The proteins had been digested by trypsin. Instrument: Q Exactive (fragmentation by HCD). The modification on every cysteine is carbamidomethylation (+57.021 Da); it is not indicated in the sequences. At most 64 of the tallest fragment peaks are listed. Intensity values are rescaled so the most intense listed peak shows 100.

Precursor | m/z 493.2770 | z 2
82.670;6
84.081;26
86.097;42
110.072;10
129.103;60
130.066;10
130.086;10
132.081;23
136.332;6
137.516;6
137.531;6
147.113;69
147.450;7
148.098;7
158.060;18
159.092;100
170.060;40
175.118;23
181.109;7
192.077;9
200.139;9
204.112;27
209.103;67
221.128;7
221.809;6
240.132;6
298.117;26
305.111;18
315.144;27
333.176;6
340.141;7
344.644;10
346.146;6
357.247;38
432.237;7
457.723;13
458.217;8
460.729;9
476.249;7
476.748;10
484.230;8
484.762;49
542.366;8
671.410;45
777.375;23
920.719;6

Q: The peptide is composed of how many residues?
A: Residue count: 8.

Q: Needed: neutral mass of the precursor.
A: 984.539 Da; that is (m/z − 1.00728) times 2.

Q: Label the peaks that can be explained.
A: {"y1 +K": 147.113, "y3 +PI": 357.247, "y5 +GK": 542.366, "y6 +E": 671.410, "b2 +WQ": 315.144, "y1-18": 129.103, "y1-17": 130.086, "b2-17": 298.117, "parent-17^2": 484.762, "imm(K-17)": 84.081, "imm(L/I)": 86.097, "imm(W)": 159.092}

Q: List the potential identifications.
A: WQEGKPIK
Assignment confidence: 0.90

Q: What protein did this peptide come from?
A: Protein stunted-like (PSYICH_LOCUS6275, A0A9P0CRP8), residues 47 to 54.